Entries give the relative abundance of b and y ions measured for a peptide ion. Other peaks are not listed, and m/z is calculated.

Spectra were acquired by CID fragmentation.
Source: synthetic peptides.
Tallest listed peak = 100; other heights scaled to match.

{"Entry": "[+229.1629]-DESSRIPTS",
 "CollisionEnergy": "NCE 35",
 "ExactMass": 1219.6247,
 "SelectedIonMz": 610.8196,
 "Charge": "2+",
 "data": [[304.15, 25, "y3"], [330.69, 2, "y6++"], [345.20, 54, "b1"], [402.71, 100, "b5++"], [417.23, 8, "y4"], [459.25, 37, "b6++"], [474.24, 41, "b2"], [507.77, 8, "b7++"], [558.30, 52, "b8++"], [561.27, 17, "b3"], [573.34, 5, "y5"], [648.30, 15, "b4"], [660.37, 8, "y6"], [747.40, 41, "y7"], [804.40, 19, "b5"], [876.44, 48, "y8"], [917.49, 7, "b6"]]}

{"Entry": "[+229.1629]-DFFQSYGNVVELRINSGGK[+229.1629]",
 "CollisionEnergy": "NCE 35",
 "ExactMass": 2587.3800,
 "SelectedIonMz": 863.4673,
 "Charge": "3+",
 "data": [[345.20, 37, "b1"], [346.20, 5, "y5++"], [376.28, 41, "y1"], [433.30, 7, "y2"], [480.79, 10, "y7++"], [490.32, 17, "y3"], [492.27, 20, "b2"], [537.34, 100, "y8++"], [577.35, 20, "y4"], [601.86, 12, "y9++"], [639.33, 27, "b3"], [651.39, 10, "y10++"], [691.39, 39, "y5"], [700.92, 17, "y11++"], [757.95, 12, "y12++"], [767.39, 32, "b4"], [786.46, 51, "y13++"], [804.48, 39, "y6"], [892.96, 22, "b13++"], [911.50, 27, "y15++"], [949.50, 10, "b14++"], [960.58, 7, "y7"], [975.53, 37, "y16++"], [1006.53, 12, "b15++"], [1017.49, 12, "b6"], [1049.07, 46, "y17++"], [1050.04, 32, "b16++"], [1073.66, 15, "y8"], [1074.51, 10, "b7"], [1078.55, 5, "b17++"], [1107.06, 10, "b18++"], [1122.60, 66, "y18++"], [1188.55, 20, "b8"], [1202.71, 5, "y9"], [1287.62, 10, "b9"], [1301.77, 7, "y10"], [1386.69, 7, "b10"], [1514.89, 2, "y12"], [1515.73, 17, "b11"], [1571.91, 27, "y13"]]}

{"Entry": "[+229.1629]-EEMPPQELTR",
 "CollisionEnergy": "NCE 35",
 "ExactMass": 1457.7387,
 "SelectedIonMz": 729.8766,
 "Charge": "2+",
 "data": [[276.17, 1, "y2"], [323.68, 5, "y5++"], [359.21, 22, "b1"], [372.21, 2, "y6++"], [389.25, 14, "y3"], [420.73, 1, "y7++"], [488.26, 80, "b2"], [518.29, 3, "y4"], [619.30, 92, "b3"], [646.35, 2, "y5"], [716.35, 10, "b4"], [743.40, 11, "y6"], [813.40, 1, "b5"], [840.46, 100, "y7"], [941.46, 13, "b6"], [971.50, 48, "y8"], [1070.50, 25, "b7"], [1100.54, 26, "y9"], [1183.59, 9, "b8"], [1284.63, 9, "b9"]]}

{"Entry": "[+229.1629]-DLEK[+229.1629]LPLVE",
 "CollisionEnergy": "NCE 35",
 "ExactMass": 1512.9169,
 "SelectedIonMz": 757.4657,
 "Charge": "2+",
 "data": [[247.13, 1, "y2"], [345.20, 7, "b1"], [457.27, 5, "y4"], [458.28, 6, "b2"], [472.79, 18, "b4++"], [529.34, 29, "b5++"], [570.35, 1, "y5"], [577.86, 13, "b6++"], [587.32, 8, "b3"], [634.40, 100, "b7++"], [683.94, 74, "b8++"], [927.61, 6, "y6"], [944.58, 8, "b4"], [1056.65, 4, "y7"], [1057.67, 17, "b5"], [1169.73, 5, "y8"]]}

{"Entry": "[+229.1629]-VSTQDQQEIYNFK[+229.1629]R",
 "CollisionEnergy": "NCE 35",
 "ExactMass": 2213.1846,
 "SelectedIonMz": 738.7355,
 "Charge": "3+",
 "data": [[329.24, 24, "b1"], [340.23, 2, "y3++"], [397.25, 3, "y4++"], [416.27, 10, "b2"], [478.78, 6, "y5++"], [517.32, 10, "b3"], [532.38, 3, "y2"], [535.32, 63, "y6++"], [599.84, 8, "y7++"], [645.38, 26, "b4"], [663.87, 11, "y8++"], [679.45, 6, "y3"], [727.90, 76, "y9++"], [760.40, 100, "b5"], [785.41, 15, "y10++"], [793.49, 10, "y4"], [849.44, 8, "y11++"], [888.46, 18, "b6"], [899.97, 21, "y12++"], [943.48, 100, "y13++"], [956.55, 19, "y5"], [1016.52, 6, "b7"], [1020.54, 55, "b13++"], [1069.64, 10, "y6"], [1145.56, 23, "b8"], [1198.68, 6, "y7"], [1258.65, 6, "b9"], [1326.74, 3, "y8"], [1421.71, 2, "b10"], [1454.80, 2, "y9"]]}

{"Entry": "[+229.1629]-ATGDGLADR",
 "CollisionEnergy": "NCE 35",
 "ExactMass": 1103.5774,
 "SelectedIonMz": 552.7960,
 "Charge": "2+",
 "data": [[175.12, 14, "y1"], [290.15, 1, "y2"], [301.21, 7, "b1"], [361.18, 1, "y3"], [402.26, 4, "b2"], [459.28, 3, "b3"], [474.27, 2, "y4"], [531.29, 100, "y5"], [574.30, 80, "b4"], [631.32, 8, "b5"], [646.32, 2, "y6"], [703.34, 4, "y7"], [744.41, 13, "b6"], [804.38, 10, "y8"], [815.45, 10, "b7"], [930.47, 42, "b8"]]}

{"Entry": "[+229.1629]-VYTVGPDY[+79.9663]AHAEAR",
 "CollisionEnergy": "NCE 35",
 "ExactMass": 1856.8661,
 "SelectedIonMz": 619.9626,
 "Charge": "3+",
 "data": [[246.16, 30, "y2"], [292.15, 9, "y5++"], [327.67, 3, "y6++"], [329.24, 7, "b1"], [375.20, 12, "y3"], [446.24, 29, "y4"], [449.18, 17, "y7++"], [492.30, 8, "b2"], [506.70, 7, "y8++"], [555.22, 46, "y9++"], [583.29, 100, "y5"], [593.35, 59, "b3"], [633.27, 6, "y11++"], [654.33, 17, "y6"], [683.79, 3, "y12++"], [692.42, 55, "b4"], [706.83, 25, "b10++"], [742.34, 18, "b11++"], [749.44, 44, "b5"], [765.32, 4, "y13++"], [806.87, 62, "b12++"], [842.38, 9, "b13++"], [846.49, 1, "b6"], [897.36, 10, "y7"], [961.52, 12, "b7"], [1012.39, 7, "y8"], [1109.44, 5, "y9"], [1166.46, 6, "y10"], [1204.55, 2, "b8"], [1275.59, 7, "b9"]]}

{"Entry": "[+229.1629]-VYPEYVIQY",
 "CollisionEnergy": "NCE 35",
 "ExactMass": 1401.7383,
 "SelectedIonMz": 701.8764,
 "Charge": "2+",
 "data": [[310.14, 26, "y2"], [329.24, 6, "b1"], [423.22, 17, "y3"], [492.30, 7, "b2"], [522.29, 4, "y4"], [589.35, 4, "b3"], [685.36, 4, "y5"], [718.40, 7, "b4"], [881.46, 27, "b5"], [911.45, 4, "y7"], [980.53, 100, "b6"], [1093.61, 74, "b7"], [1221.67, 1, "b8"]]}

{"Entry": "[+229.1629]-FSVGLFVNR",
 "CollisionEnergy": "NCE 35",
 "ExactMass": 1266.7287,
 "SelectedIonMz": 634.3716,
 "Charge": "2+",
 "data": [[289.16, 4, "y2"], [377.24, 36, "b1"], [388.23, 5, "y3"], [446.26, 6, "y8++"], [464.27, 36, "b2"], [535.30, 29, "y4"], [563.34, 25, "b3"], [620.36, 36, "b4"], [648.38, 6, "y5"], [705.40, 68, "y6"], [733.44, 87, "b5"], [804.47, 29, "y7"], [880.51, 89, "b6"], [891.50, 100, "y8"], [979.58, 46, "b7"], [1093.62, 41, "b8"]]}